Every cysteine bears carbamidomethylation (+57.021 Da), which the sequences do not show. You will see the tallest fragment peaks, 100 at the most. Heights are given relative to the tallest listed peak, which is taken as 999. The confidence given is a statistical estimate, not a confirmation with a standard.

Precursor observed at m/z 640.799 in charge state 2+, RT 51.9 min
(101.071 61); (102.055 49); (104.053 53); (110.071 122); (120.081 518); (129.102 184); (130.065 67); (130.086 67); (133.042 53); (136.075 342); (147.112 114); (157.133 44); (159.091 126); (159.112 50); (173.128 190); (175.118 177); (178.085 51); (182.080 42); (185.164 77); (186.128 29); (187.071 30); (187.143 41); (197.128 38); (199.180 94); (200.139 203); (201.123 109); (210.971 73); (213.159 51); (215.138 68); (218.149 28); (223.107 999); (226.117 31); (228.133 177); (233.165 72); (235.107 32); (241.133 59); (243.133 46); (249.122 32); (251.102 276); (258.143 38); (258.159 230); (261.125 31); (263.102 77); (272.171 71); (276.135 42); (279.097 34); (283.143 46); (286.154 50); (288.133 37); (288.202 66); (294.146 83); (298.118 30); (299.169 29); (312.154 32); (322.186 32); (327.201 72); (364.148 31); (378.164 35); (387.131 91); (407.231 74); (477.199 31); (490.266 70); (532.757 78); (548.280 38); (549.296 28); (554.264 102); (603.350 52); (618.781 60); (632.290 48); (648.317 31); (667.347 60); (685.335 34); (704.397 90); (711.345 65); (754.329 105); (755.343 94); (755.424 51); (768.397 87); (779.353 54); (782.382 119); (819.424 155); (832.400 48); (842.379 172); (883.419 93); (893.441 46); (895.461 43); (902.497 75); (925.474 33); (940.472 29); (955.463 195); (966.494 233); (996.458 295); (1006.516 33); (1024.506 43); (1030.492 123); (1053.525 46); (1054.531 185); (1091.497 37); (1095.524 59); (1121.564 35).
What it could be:
1) SYFDTIM[Oxidation]IM[Oxidation]K (secure, 99%)
Modified residues: oxidation on M7 and oxidation on M9
Molecular formula: C57H89N11O18S2
Explained intensity: 41%
Order not fixed by the main ion series: S1-Y2
Matched peaks:
147.112 → y1
294.146 → y2
407.231 → y3
554.264 → y4
667.347 → y5
768.397 → y6
883.419 → y7
1030.492 → y8
251.102 → b2
129.102 → y1-H2O
130.086 → y1-NH3
276.135 → y2-H2O
490.266 → y4-CH4SO
603.350 → y5-CH4SO
704.397 → y6-CH4SO
819.424 → y7-CH4SO
966.494 → y8-CH4SO
223.107 → a2
364.148 → int(FDT)
477.199 → int(DTIM[Oxidation])
104.053 → Imm-M
120.081 → Imm-F
136.075 → Imm-Y
Probable co-eluting peptide: NIVLSGGSTMFR/2 at m/z 641.34, with y1 175.118, b2 228.133, y2 322.186, b3 327.201, y7 755.343, y8 842.379, y9 955.463, y10 1054.531

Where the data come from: The sample was sourced from Actinia fragacea. The proteins underwent trypsin digestion. For these measurements the instrument was Q Exactive HF.